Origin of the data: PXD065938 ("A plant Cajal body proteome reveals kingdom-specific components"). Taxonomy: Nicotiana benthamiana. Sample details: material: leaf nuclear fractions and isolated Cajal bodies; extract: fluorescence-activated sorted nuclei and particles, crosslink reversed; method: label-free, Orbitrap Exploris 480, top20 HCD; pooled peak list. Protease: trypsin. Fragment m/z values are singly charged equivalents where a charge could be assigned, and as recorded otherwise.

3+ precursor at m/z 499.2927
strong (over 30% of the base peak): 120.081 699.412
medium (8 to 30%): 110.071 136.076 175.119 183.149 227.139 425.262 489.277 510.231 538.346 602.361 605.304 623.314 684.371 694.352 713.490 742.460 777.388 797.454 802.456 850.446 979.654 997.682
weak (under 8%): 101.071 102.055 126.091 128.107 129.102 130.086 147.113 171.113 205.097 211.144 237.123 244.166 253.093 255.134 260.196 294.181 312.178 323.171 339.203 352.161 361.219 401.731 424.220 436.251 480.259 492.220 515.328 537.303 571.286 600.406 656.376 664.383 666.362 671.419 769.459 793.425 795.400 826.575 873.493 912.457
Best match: LPPQTFIPLQSVR
Match probability: 99%
Competing matches: none in contention
Molecular formula: C70H114N18O18
Matched intensity: 49%
Cleavages seen: 9 of 12
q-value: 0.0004
Assigned peaks:
- y6, 699.412
- imm. F, 120.081
- b6, 684.371
- y4, 489.277
- b7, 797.454
- y5, 602.361
- y1, 175.119
- a2, 183.149
- b6-H2O, 666.362
- b2, 211.144
- a6, 656.376
- y3, 361.219
- int. PPQTF, 571.286
- b5, 537.303
- imm. Q, 101.071
- int. PPQ, 323.171
- int. PPQT, 424.220
- b4, 436.251
- a7, 769.459
- int. PLQ, 339.203